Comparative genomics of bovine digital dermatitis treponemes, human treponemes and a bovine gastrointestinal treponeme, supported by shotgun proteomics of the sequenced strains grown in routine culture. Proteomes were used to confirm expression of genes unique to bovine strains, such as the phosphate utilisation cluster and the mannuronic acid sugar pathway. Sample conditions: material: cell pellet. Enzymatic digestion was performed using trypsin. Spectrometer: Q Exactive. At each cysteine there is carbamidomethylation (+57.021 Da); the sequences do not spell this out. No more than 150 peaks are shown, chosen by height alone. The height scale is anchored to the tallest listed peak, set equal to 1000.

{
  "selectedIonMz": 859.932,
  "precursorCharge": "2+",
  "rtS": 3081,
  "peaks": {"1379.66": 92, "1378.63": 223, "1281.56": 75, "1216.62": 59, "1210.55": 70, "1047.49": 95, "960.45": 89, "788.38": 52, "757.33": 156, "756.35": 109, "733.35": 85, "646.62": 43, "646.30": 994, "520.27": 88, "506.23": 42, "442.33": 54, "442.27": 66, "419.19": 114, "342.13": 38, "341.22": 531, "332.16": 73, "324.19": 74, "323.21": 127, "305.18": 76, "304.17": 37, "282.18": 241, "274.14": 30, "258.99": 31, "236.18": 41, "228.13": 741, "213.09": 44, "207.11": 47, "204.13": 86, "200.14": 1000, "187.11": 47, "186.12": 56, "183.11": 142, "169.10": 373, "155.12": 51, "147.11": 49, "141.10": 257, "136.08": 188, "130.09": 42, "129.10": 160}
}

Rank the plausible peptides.
NLLPAYSSVQPDETGK (confident, 99%)

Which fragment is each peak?
129.10 y1-18; 130.09 y1-17; 136.08 immonium Y; 141.10 int PA-28; 147.11 y1; 169.10 int PA; 186.12 y2-18; 187.11 y2-17; 200.14 a2; 204.13 y2; 213.09 int PD; 228.13 b2; 274.14 int SSV; 282.18 int LPA; 305.18 y3; 323.21 b3-18; 324.19 b3-17; 332.16 int PAY; 341.22 b3; 342.13 int PDE; 419.19 int PAYS; 646.30 y6; 756.35 y7-18; 757.33 y7-17; 960.45 y9; 1047.49 y10; 1210.55 y11; 1378.63 y13

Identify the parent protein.
AAA-ATPase-like domain-containing protein (HMPREF9195_00984, A0AA87NUX5, Treponema medium), residues 383 to 398.

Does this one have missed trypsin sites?
It has none.

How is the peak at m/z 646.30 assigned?
The ion observed at m/z 646.30 is y6. It represents the last 6 residues (PDETGK), charge 1+.